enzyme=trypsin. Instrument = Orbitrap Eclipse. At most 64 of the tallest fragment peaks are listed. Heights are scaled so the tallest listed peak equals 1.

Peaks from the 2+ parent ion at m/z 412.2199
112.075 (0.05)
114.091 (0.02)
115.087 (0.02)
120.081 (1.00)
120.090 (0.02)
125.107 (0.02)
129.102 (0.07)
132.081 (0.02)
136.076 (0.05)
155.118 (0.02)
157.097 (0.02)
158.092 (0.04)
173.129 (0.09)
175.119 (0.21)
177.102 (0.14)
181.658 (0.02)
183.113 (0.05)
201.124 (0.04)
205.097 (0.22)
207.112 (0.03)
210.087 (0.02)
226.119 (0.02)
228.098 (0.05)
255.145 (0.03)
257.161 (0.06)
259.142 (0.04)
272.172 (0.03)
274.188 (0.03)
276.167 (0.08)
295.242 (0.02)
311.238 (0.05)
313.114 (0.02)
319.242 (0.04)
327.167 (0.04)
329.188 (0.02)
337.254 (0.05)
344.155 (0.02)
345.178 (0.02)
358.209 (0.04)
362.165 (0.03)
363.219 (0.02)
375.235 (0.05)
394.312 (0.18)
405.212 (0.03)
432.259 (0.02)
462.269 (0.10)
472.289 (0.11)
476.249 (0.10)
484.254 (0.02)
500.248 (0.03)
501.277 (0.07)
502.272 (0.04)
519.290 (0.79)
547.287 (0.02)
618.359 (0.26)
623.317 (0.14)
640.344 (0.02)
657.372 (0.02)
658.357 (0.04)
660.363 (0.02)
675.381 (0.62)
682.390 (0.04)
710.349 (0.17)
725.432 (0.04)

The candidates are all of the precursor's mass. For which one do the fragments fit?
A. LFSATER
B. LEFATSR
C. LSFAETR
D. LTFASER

C fits best. Matching b and y ions: 4 for A, 2 for B, 7 for C and 2 for D.

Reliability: 99%
Assigned peaks:
  120.081 F immonium
  158.092 y1-NH3
  173.129 a2
  175.119 y1
  183.113 b2-H2O
  201.124 b2
  259.142 y2-NH3
  276.167 y2
  405.212 y3
  476.249 y4
  623.317 y5
  710.349 y6
Probably co-isolated: FGVGSTVR, 2+, precursor 411.73. Ions: b2 205.097, y2 274.188, y3 375.235, y4 462.269, y5 519.290, y6 618.359, y7 675.381